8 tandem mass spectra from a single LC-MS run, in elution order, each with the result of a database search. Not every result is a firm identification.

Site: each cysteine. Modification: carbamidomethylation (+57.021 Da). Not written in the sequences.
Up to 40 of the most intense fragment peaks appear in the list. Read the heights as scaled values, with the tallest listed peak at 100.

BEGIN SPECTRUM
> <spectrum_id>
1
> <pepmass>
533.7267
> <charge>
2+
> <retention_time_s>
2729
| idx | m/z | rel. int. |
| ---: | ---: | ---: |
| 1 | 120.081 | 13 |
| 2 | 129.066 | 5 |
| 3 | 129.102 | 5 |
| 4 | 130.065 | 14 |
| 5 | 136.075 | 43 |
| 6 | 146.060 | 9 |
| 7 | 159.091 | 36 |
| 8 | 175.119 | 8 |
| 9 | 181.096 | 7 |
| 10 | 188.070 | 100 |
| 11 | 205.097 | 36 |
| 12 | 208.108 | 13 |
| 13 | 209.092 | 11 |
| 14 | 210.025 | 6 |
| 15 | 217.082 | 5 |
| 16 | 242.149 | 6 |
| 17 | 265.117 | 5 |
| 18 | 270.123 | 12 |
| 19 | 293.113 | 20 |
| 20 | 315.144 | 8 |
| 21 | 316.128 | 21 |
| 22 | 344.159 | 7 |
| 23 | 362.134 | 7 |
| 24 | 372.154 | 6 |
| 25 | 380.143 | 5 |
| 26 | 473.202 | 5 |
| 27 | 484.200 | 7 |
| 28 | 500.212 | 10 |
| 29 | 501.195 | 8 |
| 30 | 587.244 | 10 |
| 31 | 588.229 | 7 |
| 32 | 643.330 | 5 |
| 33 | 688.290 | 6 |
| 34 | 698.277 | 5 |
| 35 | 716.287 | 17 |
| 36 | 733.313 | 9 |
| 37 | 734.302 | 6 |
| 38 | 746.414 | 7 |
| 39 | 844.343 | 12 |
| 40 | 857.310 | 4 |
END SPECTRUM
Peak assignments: 205.097 is y1 +W | 734.302 is b6 | 315.144 is y2-H2O | 316.128 is y2-NH3 | 208.108 is b2-H2O | 209.092 is b2-NH3 | 372.154 is b3-NH3 | 500.212 is b4-H2O | 501.195 is b4-NH3 | 587.244 is b5-H2O | 588.229 is b5-NH3 | 716.287 is b6-H2O | 844.343 is b7-H2O | 217.082 is ES internal | 265.117 is YE-CO internal | 293.113 is YE internal | 362.134 is YES-H2O internal | 380.143 is YES internal | 136.075 is imm. Y | 159.091 is imm. W
Leading candidate: QPYESEQW
P(correct): 0.80
Other contenders: nothing close

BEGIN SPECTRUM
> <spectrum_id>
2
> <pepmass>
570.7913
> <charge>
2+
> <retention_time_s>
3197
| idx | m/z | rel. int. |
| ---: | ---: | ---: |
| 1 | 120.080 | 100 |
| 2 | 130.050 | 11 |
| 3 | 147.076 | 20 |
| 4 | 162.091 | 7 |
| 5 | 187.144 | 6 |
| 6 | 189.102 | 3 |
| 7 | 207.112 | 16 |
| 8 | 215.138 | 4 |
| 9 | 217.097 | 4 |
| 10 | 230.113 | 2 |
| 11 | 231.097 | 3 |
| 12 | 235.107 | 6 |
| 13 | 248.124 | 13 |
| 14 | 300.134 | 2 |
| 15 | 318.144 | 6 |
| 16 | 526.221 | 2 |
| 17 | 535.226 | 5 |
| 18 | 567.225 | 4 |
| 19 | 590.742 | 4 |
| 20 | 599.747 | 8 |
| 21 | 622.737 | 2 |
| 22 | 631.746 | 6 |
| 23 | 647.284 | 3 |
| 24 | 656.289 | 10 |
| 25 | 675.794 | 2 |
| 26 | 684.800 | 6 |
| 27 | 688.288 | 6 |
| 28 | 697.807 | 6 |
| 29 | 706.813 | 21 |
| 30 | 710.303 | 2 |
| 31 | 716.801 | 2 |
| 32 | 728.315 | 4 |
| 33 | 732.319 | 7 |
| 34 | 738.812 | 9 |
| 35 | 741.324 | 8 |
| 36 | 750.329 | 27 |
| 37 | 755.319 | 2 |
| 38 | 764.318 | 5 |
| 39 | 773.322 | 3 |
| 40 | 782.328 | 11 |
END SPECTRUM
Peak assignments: 147.076 is y1 +Q | 248.124 is y2 +T | 235.107 is b2 +FS | 130.050 is y1-NH3 | 230.113 is y2-H2O | 231.097 is y2-NH3 | 217.097 is b2-H2O | 318.144 is b3-H2O | 207.112 is a2 | 187.144 is TL-CO internal | 215.138 is TL internal | 120.080 is imm. F
Leading candidate: FSTLETTLTQ
P(correct): 0.65
Other contenders: nothing close

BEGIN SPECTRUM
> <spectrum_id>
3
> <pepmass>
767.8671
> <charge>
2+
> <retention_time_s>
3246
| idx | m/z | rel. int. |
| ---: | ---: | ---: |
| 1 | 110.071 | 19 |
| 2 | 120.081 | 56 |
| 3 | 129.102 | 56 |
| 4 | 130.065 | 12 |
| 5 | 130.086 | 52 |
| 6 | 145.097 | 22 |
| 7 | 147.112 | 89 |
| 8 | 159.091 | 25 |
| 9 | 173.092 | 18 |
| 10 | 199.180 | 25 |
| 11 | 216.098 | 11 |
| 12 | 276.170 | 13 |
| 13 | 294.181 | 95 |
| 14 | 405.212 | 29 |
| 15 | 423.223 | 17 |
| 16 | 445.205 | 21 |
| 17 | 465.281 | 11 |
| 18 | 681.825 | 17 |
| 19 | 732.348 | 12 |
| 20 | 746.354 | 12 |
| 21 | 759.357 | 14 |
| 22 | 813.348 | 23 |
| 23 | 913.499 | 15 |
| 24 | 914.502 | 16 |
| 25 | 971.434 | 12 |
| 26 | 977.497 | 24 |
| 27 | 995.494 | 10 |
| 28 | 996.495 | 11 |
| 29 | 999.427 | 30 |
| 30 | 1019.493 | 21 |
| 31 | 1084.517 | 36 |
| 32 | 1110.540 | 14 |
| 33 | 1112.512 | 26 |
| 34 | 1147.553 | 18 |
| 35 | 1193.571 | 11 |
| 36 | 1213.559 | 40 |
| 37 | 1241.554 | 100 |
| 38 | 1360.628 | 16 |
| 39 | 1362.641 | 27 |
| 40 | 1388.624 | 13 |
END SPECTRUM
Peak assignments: none made
Leading candidate: unassigned

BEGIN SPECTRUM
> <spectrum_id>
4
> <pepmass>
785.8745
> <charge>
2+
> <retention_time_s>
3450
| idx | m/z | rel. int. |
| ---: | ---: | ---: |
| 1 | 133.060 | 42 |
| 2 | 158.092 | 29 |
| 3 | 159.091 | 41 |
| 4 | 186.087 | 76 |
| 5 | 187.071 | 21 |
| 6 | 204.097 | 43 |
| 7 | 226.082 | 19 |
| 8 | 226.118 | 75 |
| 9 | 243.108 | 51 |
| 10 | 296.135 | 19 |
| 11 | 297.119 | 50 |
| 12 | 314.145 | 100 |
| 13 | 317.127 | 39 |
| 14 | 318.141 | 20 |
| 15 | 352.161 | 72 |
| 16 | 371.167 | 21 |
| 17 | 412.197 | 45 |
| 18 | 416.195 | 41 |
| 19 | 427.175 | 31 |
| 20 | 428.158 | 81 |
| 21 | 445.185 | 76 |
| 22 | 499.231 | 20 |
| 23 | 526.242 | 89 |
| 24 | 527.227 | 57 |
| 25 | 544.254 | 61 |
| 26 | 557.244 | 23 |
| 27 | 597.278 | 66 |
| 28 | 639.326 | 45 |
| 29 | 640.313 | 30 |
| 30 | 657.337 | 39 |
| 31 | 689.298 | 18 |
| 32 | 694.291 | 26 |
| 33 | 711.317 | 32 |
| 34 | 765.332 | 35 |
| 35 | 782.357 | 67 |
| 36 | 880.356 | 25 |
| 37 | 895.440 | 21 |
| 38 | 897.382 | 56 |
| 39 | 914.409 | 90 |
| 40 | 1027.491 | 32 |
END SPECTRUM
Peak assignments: 133.060 is y1 +N | 204.097 is y2 +A | 318.141 is y3 +N | 689.298 is y6 +WNA | 914.409 is y8 +PQ | 1027.491 is y9 +L | 243.108 is b2 +QN | 314.145 is b3 +A | 445.185 is b4 +M | 544.254 is b5 +V | 657.337 is b6 +L | 186.087 is y2-H2O | 187.071 is y2-NH3 | 371.167 is y4-H2O | 897.382 is y8-NH3 | 226.082 is b2-NH3 | 296.135 is b3-H2O | 297.119 is b3-NH3 | 427.175 is b4-H2O | 428.158 is b4-NH3 | 526.242 is b5-H2O | 527.227 is b5-NH3 | 639.326 is b6-H2O | 640.313 is b6-NH3 | 226.118 is PQ internal | 317.127 is NAM internal | 412.197 is PQW internal | 416.195 is NAMV internal | 597.278 is PQWNA internal | 711.317 is PQWNAN internal | 159.091 is imm. W
Leading candidate: QNAMVLPQWNANAN
P(correct): 0.99
Other contenders: nothing close

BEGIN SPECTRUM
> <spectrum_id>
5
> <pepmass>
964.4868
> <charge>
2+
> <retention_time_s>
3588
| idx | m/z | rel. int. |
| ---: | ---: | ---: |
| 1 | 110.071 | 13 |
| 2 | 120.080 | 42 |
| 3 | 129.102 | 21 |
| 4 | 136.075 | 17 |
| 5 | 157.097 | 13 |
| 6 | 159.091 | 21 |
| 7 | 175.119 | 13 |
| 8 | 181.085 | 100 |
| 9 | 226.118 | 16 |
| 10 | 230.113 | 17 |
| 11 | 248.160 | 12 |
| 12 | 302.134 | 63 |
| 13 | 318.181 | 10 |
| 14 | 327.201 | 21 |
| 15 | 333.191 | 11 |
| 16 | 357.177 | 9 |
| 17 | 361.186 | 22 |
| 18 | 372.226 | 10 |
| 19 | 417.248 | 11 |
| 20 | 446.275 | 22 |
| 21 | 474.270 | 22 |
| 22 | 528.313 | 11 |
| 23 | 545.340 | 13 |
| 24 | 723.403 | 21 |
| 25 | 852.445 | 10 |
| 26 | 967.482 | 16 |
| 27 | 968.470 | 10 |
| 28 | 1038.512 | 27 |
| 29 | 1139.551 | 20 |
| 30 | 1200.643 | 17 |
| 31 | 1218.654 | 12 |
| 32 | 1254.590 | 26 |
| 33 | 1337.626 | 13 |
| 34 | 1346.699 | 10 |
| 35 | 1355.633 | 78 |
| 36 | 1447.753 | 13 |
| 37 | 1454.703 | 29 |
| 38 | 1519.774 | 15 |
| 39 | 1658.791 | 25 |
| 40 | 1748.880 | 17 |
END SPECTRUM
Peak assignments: 248.160 is y2 +TK | 723.403 is y6 | 852.445 is y7 +E | 967.482 is y8 +N[Deamidated] | 1038.512 is y9 +A | 1139.551 is y10 +T | 1254.590 is y11 +D | 1355.633 is y12 +T | 1454.703 is y13 +V | 1658.791 is y15 +GF | 157.097 is b2 +GV | 327.201 is b4 +IG | 474.270 is b5 +F | 1337.626 is y12-H2O | 129.102 is a2 | 446.275 is a5 | 318.181 is IGF internal | 417.248 is VIGF internal | 120.080 is imm. F
Leading candidate: GVIGFVTDTAN[Deamidated]ESFQITK
P(correct): 0.99
Other contenders: nothing close

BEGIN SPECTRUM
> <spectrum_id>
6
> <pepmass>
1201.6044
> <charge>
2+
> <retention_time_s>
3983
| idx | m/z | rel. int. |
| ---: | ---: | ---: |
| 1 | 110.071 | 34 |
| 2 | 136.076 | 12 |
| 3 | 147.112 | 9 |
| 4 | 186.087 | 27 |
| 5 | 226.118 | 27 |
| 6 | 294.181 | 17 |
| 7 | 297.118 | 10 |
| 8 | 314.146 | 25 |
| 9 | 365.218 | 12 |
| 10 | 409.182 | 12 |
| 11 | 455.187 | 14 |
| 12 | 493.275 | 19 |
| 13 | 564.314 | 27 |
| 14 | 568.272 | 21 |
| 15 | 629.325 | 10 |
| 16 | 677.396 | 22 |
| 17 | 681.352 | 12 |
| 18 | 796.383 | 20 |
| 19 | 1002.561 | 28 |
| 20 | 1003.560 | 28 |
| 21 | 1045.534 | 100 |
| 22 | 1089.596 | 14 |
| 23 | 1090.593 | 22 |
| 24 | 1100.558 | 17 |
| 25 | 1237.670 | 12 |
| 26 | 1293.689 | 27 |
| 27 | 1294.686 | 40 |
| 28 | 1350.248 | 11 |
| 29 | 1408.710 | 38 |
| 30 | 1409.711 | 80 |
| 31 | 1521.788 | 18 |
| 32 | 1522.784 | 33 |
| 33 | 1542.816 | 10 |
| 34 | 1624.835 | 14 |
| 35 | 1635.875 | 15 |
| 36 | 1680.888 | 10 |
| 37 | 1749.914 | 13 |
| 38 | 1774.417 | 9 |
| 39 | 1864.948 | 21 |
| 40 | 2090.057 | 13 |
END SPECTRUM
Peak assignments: 147.112 is y1 +K | 294.181 is y2 +F | 365.218 is y3 +A | 493.275 is y4 +Q | 564.314 is y5 +A | 677.396 is y6 +L | 1002.561 is y9 +PEV | 1089.596 is y10 +S | 1293.689 is y12 +GF | 1408.710 is y13 +N[Deamidated] | 1521.788 is y14 +L | 1749.914 is y16 +N[Deamidated]I | 186.087 is b2 +GQ | 314.146 is b3 +Q | 1100.558 is y20-NH3++ | 297.118 is b3-NH3 | 455.187 is PQNN[Deamidated] internal | 568.272 is PQNN[Deamidated]I internal | 681.352 is PQNN[Deamidated]IL internal | 1003.560 is y9 13C | 1294.686 is y12 13C | 1522.784 is y14 13C
Leading candidate: GQQPQNN[Deamidated]ILN[Deamidated]GFSPEVLAQAFK
P(correct): 0.65
Other contenders: GQQPQN[Deamidated]NILN[Deamidated]GFSPEVLAQAFK (0.10)

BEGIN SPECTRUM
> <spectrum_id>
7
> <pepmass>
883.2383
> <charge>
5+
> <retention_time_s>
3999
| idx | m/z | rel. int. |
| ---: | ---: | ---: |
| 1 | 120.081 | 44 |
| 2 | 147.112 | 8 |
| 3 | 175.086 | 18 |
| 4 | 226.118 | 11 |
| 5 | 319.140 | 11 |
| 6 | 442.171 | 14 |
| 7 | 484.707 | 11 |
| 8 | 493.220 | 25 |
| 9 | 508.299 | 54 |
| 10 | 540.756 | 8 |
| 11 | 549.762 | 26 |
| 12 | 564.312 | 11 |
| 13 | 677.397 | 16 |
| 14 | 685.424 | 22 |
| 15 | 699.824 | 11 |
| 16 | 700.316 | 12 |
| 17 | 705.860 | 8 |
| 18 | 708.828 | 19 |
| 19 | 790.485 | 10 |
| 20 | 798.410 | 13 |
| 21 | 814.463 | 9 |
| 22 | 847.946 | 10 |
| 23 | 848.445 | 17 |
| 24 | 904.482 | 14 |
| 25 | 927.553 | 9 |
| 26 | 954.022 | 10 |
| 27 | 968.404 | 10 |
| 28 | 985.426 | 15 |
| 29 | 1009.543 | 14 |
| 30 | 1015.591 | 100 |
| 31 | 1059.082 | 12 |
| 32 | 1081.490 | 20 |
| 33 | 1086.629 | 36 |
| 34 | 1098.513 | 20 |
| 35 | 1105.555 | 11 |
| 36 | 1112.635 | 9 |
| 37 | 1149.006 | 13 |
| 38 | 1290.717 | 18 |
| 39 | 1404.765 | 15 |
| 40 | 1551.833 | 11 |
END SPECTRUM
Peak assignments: 798.410 is y14++ | 847.946 is y15++ +V | 904.482 is y16++ +I | 954.022 is y17++ +V | 1059.082 is y19++ +PL | 120.081 is imm. F | 848.445 is y15++ 13C
Leading candidate: TGDTIATHPGVAQWFYNDGNQPLVIVSVLDLASHQNQLDR with a sodium ion in place of a proton (+21.982 Da) (unlocalised)
P(correct): 0.40
Other contenders: nothing close

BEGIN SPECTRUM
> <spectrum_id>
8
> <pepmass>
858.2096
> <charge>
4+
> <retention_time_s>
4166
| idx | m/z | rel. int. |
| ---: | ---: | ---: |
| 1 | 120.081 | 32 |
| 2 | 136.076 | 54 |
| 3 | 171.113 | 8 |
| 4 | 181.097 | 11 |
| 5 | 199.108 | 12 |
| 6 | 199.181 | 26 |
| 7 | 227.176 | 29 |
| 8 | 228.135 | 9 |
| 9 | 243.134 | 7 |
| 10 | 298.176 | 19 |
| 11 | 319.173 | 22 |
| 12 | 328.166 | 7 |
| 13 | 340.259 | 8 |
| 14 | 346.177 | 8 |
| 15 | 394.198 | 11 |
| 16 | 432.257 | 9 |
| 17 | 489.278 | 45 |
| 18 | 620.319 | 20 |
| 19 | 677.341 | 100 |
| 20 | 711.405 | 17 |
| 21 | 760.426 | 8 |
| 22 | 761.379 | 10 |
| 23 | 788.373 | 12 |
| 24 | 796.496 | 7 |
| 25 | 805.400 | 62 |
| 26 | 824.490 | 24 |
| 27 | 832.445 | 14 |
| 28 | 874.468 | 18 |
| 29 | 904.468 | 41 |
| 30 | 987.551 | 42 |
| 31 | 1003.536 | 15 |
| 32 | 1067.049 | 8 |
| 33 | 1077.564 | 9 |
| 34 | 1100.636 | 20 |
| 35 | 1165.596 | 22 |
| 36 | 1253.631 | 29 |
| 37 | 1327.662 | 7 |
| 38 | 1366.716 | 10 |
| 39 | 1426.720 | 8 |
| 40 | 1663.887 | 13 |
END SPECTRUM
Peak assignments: 319.173 is y3 +SGR | 432.257 is y4 +I | 489.278 is y5 +G | 620.319 is y6 +M | 677.341 is y7 +G | 805.400 is y8 +Q | 904.468 is y9 +V | 1003.536 is y10 +V | 1253.631 is y12 +SY | 1366.716 is y13 +I | 1663.887 is y15 +PK[Lactyl] | 832.445 is y15++ | 1165.596 is y21++ | 227.176 is b2 +LI | 340.259 is b3 +I | 711.405 is b7 | 824.490 is b8 +L | 987.551 is b9 +Y | 1100.636 is b10 +L | 788.373 is y8-NH3 | 394.198 is y8-H2O++ | 199.181 is a2 | 796.496 is a8 | 171.113 is GL internal | 181.097 is PT-H2O internal | 199.108 is PT internal | 228.135 is VQ internal | 243.134 is IE internal | 298.176 is PK[Lactyl] internal | 328.166 is PTF-H2O internal | 346.177 is PTF internal | 760.426 is PK[Lactyl]ISYV internal | 120.081 is imm. F | 136.076 is imm. Y
Leading candidate: LIIEQGGLYLPTFFSSPK[Lactyl]ISYVVQGMGISGR
P(correct): 0.75
Other contenders: nothing close

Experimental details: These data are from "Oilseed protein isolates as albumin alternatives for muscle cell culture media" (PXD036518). The study tests bulk oilseed protein isolates from rapeseed, cottonseed and soybean as cheap replacements for recombinant albumin in serum-free media for bovine muscle stem cells. The isolates were characterized by shotgun proteomics to relate their protein composition to their function in culture. Sample details: organism: Brassica napus; material: rapeseed protein isolate; extract: alkaline extraction, acid precipitation, soluble at pH 7.2, ultrafiltration 3 kDa. enzyme=trypsin. Fragmentation by HCD; spectra measured on Orbitrap Exploris 480.